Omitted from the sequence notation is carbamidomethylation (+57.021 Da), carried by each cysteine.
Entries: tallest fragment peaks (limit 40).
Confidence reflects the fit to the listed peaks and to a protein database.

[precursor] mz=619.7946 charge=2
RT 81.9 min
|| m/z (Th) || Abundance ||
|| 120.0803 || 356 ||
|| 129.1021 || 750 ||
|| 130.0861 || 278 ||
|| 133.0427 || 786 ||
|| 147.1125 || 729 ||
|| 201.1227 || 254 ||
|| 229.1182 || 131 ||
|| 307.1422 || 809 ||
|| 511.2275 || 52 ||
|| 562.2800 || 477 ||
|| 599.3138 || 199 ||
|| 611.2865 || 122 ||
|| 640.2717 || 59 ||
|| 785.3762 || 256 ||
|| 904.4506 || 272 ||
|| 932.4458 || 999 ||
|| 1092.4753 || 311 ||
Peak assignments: Imm-F 120.0803, y_1-H2O 129.1021, y_1-NH3 130.0861, Imm-C(cam) 133.0427, y_1 147.1125, a_2 201.1227, b_2 229.1182, y_2 307.1422, y_4 511.2275, y_9++ 562.2800, b_5 599.3138, p-NH3++ 611.2865, y_5 640.2717, b_7 785.3762, a_8 904.4506, b_8 932.4458, b_9 1092.4753
Best candidate: DLVRDEGFCK (99%)
Modifications: only the fixed ones; Monoisotopic mass: 1237.5761 Da; Precursor error: -1.2 ppm; Backbone bonds with an ion: 7 of 9; Species: Pseudomonas putida; Residues the ladder does not order: V3-D5

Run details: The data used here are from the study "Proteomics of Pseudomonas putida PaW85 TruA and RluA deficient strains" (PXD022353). Sample organism: Pseudomonas putida KT2440. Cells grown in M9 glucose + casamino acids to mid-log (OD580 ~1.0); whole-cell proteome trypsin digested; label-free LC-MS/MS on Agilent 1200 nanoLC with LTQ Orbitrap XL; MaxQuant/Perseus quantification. Sample conditions: strain: PaW85 (KT2440 isogenic); material: whole cells; genotype: wild type; medium: M9 glucose + casamino acids; time: mid-log phase. Protease for the digest: trypsin. Recorded on LTQ Orbitrap XL.